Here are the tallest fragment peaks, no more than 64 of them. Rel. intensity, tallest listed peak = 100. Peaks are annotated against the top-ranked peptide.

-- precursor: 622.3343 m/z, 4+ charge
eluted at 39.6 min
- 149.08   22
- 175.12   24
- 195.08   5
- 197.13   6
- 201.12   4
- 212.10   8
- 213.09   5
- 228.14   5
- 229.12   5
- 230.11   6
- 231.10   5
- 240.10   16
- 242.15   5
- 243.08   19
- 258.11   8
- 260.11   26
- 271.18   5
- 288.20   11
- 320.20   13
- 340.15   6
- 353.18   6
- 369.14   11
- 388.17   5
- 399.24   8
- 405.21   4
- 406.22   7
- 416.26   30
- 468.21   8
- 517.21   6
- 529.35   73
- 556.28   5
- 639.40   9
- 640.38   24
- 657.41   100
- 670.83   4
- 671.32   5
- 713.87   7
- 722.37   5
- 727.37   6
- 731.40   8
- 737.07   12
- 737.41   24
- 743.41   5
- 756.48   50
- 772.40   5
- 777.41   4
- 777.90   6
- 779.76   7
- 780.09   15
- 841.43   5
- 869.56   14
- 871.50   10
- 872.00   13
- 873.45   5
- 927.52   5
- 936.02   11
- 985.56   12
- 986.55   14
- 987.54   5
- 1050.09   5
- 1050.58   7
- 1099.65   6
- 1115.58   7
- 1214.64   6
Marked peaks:
mz,ion
175.12,y1
201.12,internal EV-28
212.10,internal TQ-18
213.09,internal ET-18
228.14,internal VQ
229.12,internal EV
230.11,internal TQ
231.10,internal ET
240.10,internal QE-18
242.15,internal QL
243.08,b2-17
258.11,internal QE
260.11,b2
271.18,y2-17
288.20,y2
388.17,b3
399.24,y3-17
416.26,y3
517.21,b4
529.35,y4
640.38,y5-17
657.41,y5
756.48,y6
869.56,y7
871.50,y14^2+
872.00,y14^2+ 13C
927.52,y15-17^2+
936.02,y15^2+
985.56,y16^2+
1050.09,y17^2+
1099.65,y9
ID: MQQEVETQRKETEIVQLQIR
Conf.: 99%
Formula: C104H180N32O36S; Precursor error: +4.9 ppm; Order taken from the database: M1-Q2, T7-E11, T12-E13

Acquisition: Organism of origin: Homo sapiens. The digestion used trypsin. Note that fragmentation was by HCD.